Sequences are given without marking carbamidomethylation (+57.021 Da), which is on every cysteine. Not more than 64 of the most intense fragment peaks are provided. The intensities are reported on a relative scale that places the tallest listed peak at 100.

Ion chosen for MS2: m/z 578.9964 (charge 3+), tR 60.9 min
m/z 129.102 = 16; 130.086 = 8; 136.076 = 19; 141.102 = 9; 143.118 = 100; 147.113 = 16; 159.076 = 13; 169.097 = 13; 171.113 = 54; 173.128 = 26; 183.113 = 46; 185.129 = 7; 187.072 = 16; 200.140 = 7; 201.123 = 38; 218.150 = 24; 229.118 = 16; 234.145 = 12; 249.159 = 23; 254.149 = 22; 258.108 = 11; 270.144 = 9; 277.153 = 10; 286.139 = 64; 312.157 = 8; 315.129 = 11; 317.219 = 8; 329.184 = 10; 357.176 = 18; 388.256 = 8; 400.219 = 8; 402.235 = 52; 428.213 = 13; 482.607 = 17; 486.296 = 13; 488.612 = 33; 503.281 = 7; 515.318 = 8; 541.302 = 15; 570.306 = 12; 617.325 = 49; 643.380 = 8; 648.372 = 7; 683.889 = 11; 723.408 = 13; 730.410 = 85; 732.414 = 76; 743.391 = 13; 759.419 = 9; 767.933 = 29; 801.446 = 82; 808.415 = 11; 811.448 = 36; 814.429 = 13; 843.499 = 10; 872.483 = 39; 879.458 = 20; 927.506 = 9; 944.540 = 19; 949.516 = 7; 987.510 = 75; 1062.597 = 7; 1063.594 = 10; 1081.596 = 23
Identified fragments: 147.113 y1 | 234.145 y2 | 402.235 y4 | 515.318 y5 | 643.380 y6 | 843.499 y8 | 944.540 y9 | 1081.596 y10 | 648.372 y12++ | 683.889 y13++ | 732.414 y14++ | 488.612 y14+++ | 767.933 y15++ | 811.448 y16++ | 201.123 b2 | 541.302 b6 | 129.102 y1-H2O | 130.086 y1-NH3 | 249.159 y5-H2O++ | 927.506 y9-NH3 | 1063.594 y10-H2O | 723.408 y14-H2O++ | 759.419 y15-NH3++ | 183.113 b2-H2O | 254.149 b3-H2O | 173.128 a2 | 270.144 internal PAT | 329.184 internal TVQ
Assignment: LSAPATLHTTVQLPASK
Reliability: very strong
Modifications: none | Theoretical neutral mass: 1733.9676 Da | Share of listed intensity explained: 40% | Bonds covered: 14 of 16 | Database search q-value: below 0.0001 | Measured neutral mass: 1733.967 Da
Another precursor seems to contribute: GLDAALNDAVAK/2 at m/z 579.31, with 171.113 b2 | 218.150 y2 | 286.139 b3 | 317.219 y3 | 357.176 b4 | 388.256 y4 | 428.213 b5 | 503.281 y5 | 617.325 y6 | 730.410 y7 | 801.446 y8 | 872.483 y9 | 987.510 y10

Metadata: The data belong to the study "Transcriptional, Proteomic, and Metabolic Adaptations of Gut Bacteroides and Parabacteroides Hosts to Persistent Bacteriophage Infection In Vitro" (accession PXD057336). Protease for the digest: trypsin. Measured on Orbitrap Exploris 480 (HCD).